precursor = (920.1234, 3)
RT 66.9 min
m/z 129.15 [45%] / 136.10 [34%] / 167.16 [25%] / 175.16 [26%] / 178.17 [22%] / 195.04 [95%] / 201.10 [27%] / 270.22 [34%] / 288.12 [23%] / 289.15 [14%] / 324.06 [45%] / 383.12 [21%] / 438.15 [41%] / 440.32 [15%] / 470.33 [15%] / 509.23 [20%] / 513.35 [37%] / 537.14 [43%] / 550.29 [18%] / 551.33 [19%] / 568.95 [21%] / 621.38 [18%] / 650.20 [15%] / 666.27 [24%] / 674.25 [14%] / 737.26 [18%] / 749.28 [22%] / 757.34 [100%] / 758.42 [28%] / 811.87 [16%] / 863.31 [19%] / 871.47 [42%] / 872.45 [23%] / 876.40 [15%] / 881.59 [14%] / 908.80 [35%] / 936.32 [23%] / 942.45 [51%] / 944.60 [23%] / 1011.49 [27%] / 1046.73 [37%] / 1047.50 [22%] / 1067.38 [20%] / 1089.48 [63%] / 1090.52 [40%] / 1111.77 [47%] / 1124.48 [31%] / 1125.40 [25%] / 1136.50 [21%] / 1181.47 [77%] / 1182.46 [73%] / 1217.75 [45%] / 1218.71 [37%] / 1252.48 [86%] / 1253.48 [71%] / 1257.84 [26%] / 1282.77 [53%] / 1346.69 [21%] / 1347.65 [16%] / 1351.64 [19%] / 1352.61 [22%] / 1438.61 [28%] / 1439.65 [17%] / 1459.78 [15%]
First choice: no peptide assigned
Precursor neutral mass: 2757.348 Da

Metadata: The digest was prepared with trypsin. MS/MS on Orbitrap Fusion, fragmentation by HCD. Fragments were measured at unit resolution, so match them within 0.5 m/z.